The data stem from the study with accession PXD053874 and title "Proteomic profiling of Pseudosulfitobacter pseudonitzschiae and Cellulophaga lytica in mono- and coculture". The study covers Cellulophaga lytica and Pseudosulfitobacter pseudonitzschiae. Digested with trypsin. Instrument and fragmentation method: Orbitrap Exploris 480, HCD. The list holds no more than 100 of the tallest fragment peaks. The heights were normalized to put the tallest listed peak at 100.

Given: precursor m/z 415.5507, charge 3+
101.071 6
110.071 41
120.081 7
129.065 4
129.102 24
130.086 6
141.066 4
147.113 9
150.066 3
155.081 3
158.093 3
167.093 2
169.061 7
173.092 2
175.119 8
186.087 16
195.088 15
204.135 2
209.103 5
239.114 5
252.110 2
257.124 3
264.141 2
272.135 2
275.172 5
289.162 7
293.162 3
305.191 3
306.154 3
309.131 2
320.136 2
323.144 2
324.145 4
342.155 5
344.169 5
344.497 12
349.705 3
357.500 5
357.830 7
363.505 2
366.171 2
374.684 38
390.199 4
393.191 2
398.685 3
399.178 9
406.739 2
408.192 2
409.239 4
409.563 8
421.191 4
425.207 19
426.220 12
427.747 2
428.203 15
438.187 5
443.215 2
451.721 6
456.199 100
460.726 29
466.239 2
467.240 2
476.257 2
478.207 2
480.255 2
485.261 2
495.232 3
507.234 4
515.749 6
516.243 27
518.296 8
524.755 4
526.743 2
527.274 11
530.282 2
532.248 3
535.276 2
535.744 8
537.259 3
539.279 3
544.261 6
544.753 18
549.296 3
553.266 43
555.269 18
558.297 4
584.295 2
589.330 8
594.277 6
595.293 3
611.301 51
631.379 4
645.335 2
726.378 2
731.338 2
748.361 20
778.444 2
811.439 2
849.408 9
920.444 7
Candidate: ANTFADKHNVK
Certainty: 0.80
Peak identities: imm(H) = 110.071, imm(F) = 120.081, y1-H2O = 129.102, y1-NH3 = 130.086, y1 = 147.113, a2 = 158.093, b2-NH3 = 169.061, b2 = 186.087, b7-NH3++ = 366.171, b7++ = 374.684, b8++ = 443.215, y4-NH3 = 480.255, y9++ = 530.282, b7-NH3 = 731.338, b7 = 748.361, y7 = 811.439
Likely co-fragmented peptide: HGFGGVGQATHGQHNR/4 at m/z 415.70, with y1 = 175.119, b2 = 195.088, y2 = 289.162, b3 = 342.155, b4 = 399.178, y3 = 426.220, b5 = 456.199, b6 = 555.269, y5 = 611.301, y7 = 849.408, y8 = 920.444